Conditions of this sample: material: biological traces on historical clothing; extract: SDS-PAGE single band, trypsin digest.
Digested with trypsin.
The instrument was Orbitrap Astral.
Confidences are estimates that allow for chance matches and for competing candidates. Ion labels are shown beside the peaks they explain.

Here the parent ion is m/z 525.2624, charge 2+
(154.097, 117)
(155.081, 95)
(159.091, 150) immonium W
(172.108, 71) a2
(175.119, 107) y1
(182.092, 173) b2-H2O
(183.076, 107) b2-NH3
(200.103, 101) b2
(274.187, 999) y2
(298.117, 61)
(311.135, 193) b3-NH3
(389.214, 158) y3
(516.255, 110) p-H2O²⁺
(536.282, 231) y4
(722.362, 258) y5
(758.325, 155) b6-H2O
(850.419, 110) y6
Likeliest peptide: QAQWFDVR, very strong, 99%
Mods: none
Explained intensity: 91%
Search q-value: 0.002
Cleavage: one end was not made by the enzyme
Stretches of unproven order: Q1-A2